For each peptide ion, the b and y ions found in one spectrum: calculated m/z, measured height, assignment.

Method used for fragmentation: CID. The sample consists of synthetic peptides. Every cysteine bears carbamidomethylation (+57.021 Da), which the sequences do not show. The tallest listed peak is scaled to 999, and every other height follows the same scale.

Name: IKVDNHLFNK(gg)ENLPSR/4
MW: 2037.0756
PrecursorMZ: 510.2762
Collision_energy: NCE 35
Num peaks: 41
175.119 40 y1
180.106 40 y3^2+
228.644 20 b4^2+
236.648 10 y4^2+
242.186 70 b2
262.151 30 y2
323.184 10 b8^3+
341.255 50 b3
354.195 50 b6^2+
359.204 999 y3
361.198 20 b9^3+
410.737 130 b7^2+
441.910 40 b10^3+
444.574 10 y10^3+
456.282 110 b4
472.288 190 y4
479.259 210 y7^2+
484.272 50 b8^2+
484.925 220 b11^3+
490.260 100 y11^3+
522.939 100 b12^3+
528.274 210 y12^3+
536.281 50 y8^2+
541.293 110 b9^2+
560.634 669 b13^3+
566.617 60 y13^3+
570.325 20 b5
586.331 230 y5
592.985 10 b14^3+
599.639 699 y14^3+
609.815 140 y9^2+
621.995 20 b15^3+
642.338 160 y15^3+
662.362 40 b10^2+
666.357 70 y10^2+
707.383 70 b6
715.373 80 y6
726.883 80 b11^2+
734.886 30 y11^2+
783.905 100 b12^2+
840.447 50 b13^2+

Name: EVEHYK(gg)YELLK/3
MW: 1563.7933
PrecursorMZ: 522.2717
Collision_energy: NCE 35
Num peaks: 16
147.113 20 y1
229.118 20 b2
260.197 100 y2
333.197 40 y5^2+
373.281 160 y3
450.714 30 b6^2+
454.266 310 y6^2+
495.220 20 b4
502.324 300 y4
535.798 350 y7^2+
604.327 729 y8^2+
653.309 20 b9^2+
658.283 50 b5
665.387 999 y5
668.848 649 y9^2+
709.851 90 b10^2+

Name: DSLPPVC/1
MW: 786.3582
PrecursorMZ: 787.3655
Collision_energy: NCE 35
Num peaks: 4
375.170 30 y3
472.222 999 y4
585.307 50 y5
609.324 120 b6

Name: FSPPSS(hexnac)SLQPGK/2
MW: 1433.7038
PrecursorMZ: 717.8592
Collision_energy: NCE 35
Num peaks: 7
204.134 20 y2
301.187 50 y3
600.809 999 y10^2+
1103.558 20 y9
1134.531 20 b9
1200.611 20 y10
1231.584 599 b10

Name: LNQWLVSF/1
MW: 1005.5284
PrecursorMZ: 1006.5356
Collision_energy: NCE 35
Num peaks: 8
356.193 20 b3
542.272 130 b4
651.350 50 y5
655.356 350 b5
754.425 999 b6
779.409 70 y6
841.457 480 b7
893.452 20 y7

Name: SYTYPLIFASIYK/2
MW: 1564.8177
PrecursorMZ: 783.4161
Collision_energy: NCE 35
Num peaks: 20
251.103 50 b2
310.176 20 y2
352.150 100 b3
423.260 20 y3
510.292 80 y4
515.214 60 b4
526.313 70 y9^2+
581.329 60 y5
607.845 60 y10^2+
658.368 60 y11^2+
725.350 20 b6
728.398 180 y6
838.435 50 b7
841.482 60 y7
954.566 30 y8
985.503 20 b8
1051.619 999 y9
1056.540 30 b9
1214.682 130 y10
1315.730 170 y11

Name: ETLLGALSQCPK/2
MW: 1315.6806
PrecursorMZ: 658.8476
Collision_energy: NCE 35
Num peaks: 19
244.166 80 y2
344.182 120 b3
404.196 360 y3
457.266 170 b4
487.260 80 y9^2+
514.287 50 b5
532.255 280 y4
543.802 130 y10^2+
585.324 180 b6
619.287 839 y5
698.408 250 b7
732.371 579 y6
785.440 130 b8
803.408 200 y7
860.429 999 y8
913.499 170 b9
973.514 200 y9
1073.530 110 b10
1086.598 30 y10

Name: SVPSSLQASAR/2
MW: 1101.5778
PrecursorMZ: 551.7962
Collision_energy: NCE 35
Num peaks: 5
187.108 10 b2
404.225 10 y4
458.746 999 y9^2+
532.284 10 y5
916.485 100 y9

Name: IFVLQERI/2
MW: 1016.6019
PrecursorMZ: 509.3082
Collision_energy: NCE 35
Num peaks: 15
261.160 559 b2
288.203 50 y2
360.228 320 b3
379.232 120 y6^2+
417.246 190 y3
443.761 949 b7^2+
452.766 999 y7^2+
473.312 170 b4
545.304 340 y4
601.371 90 b5
658.388 519 y5
730.413 40 b6
757.457 899 y6
886.515 110 b7
904.525 140 y7

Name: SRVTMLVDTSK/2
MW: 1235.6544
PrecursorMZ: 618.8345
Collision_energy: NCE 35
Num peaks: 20
234.145 90 y2
244.140 40 b2
335.193 410 y3
343.209 20 b3
394.228 10 b7^2+
444.257 30 b4
450.219 190 y4
451.742 10 b8^2+
502.266 30 b9^2+
549.288 100 y5
575.297 80 b5
662.372 60 y6
688.381 220 b6
787.449 390 b7
793.412 40 y7
894.460 70 y8
902.476 999 b8
993.529 110 y9
1003.524 200 b9
1090.556 220 b10

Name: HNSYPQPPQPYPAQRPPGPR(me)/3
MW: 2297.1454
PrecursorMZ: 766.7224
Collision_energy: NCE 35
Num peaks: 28
252.109 70 b2
339.141 10 b3
347.211 10 y6^2+
495.286 30 y9^2+
502.204 90 b4
525.244 10 b9^2+
537.314 30 y5
573.770 10 b10^2+
576.817 50 y10^2+
599.257 10 b5
625.344 50 y11^2+
689.373 10 y12^2+
693.415 20 y6
703.828 20 b12^2+
727.316 100 b6
737.899 80 y13^2+
739.347 40 b13^2+
786.426 390 y14^2+
821.474 10 y7
850.455 20 y15^2+
881.426 30 b15^2+
898.981 999 y16^2+
921.421 10 b8
980.513 230 y17^2+
989.564 20 y9
1024.029 539 y18^2+
1049.480 20 b9
1081.051 340 y19^2+

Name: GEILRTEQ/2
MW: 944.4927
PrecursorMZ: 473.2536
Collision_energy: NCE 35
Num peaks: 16
147.076 180 y1
187.071 210 b2
276.119 30 y2
300.155 400 b3
323.680 10 y5^2+
377.167 150 y3
380.222 999 y6^2+
400.219 60 b7^2+
413.239 230 b4
444.743 80 y7^2+
533.268 579 y4
569.341 250 b5
646.352 849 y5
670.388 100 b6
759.436 440 y6
799.431 669 b7